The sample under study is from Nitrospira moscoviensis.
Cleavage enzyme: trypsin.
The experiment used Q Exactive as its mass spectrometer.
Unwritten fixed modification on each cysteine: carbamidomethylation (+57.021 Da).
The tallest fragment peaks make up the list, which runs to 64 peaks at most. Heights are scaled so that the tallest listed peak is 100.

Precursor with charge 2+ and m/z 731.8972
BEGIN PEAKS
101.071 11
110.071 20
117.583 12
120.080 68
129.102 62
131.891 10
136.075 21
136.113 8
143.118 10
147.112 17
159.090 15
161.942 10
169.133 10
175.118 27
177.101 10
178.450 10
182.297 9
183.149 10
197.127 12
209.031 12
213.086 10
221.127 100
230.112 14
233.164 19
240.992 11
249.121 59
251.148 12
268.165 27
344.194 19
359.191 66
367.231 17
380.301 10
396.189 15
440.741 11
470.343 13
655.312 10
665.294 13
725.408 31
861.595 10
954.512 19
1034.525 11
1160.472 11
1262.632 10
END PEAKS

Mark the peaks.
| m/z | ion |
|---|---|
| 101.07 | imm. Q |
| 120.08 | imm. F |
| 129.10 | y1-H2O |
| 147.11 | y1 |
| 169.13 | int PV-CO |
| 197.13 | int PV |
| 213.09 | int PD |
| 221.13 | a2 |
| 230.11 | int TQ |
| 249.12 | b2 |
| 268.17 | int PVA |
| 359.19 | y3 |
| 367.23 | int PVAV |
| 396.19 | b3 |
| 725.41 | y7 |
| 954.51 | y9 |

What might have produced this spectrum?
TFFLTQPVAVPDK - 99%

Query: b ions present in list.
b2 and b3.

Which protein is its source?
lipopolysaccharide heptosyltransferase II (gmhB, A0A0K2GGF9), residues 134 to 146.

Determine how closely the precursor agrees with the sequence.
Since the calculated m/z is 731.9007, the error works out to -4.7 ppm.